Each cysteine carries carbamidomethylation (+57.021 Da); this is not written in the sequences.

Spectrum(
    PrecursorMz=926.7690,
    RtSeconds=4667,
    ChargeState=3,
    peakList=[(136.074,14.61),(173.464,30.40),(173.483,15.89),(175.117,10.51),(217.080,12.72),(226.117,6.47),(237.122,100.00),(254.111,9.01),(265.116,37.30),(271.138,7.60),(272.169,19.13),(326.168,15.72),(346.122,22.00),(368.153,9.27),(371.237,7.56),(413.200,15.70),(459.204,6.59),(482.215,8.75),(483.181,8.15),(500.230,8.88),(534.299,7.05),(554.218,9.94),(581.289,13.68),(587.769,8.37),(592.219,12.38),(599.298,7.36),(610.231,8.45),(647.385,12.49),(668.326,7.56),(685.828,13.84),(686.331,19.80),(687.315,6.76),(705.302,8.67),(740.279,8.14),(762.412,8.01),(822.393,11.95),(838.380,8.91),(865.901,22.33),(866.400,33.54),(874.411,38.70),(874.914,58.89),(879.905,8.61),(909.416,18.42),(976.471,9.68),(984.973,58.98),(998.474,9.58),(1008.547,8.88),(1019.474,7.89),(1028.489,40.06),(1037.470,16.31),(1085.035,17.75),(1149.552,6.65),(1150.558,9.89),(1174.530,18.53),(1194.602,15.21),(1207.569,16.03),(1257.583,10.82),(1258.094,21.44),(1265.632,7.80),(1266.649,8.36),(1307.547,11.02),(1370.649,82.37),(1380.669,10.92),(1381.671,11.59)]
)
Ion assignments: 175.117 -> y1 +R | 838.380 -> y6 | 909.416 -> y7 +A | 1037.470 -> y8 +Q | 1174.530 -> y9 +H | 587.769 -> y9++ | 1370.649 -> y11 +PV | 685.828 -> y11++ | 822.393 -> y14++ +SSV | 879.905 -> y15++ +D | 984.973 -> y17++ +PL | 1028.489 -> y18++ +S | 1085.035 -> y19++ +L | 1149.552 -> y20++ +E | 1257.583 -> y22++ +TD | 265.116 -> b2 +TY | 610.231 -> b5 +TDE | 592.219 -> b5-H2O | 705.302 -> b6-H2O | 237.122 -> a2 | 217.080 -> internal TD | 271.138 -> internal QAA | 326.168 -> internal PLD | 346.122 -> internal TDE | 413.200 -> internal SPLD | 459.204 -> internal TDEL | 500.230 -> internal PLDSS | 599.298 -> internal PLDSSV | 136.074 -> Imm-Y | 686.331 -> y11++ isotope | 1258.094 -> y22++ isotope
Hits:
1. TYTDELSPLDSSVPVHQAANWYER: 99%
Modifications: none
Chemical formula: C123H180N32O42
Theoretical neutral mass: 2777.2933 Da
Precursor error: -2.9 ppm
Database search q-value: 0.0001
Order not shown by the fragments: T1-Y2, T3-D4, P8-L9, S11-V13, P14-V15, A19-E23

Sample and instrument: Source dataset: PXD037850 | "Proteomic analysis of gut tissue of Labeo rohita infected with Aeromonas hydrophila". Origin (species): Labeo rohita. Conditions of this sample: material: intestine tissue; treatment: vehicle (PBS injection); time: 48 hours post infection. Peptides were produced with trypsin as the protease. MS/MS on Orbitrap Fusion, fragmentation by HCD.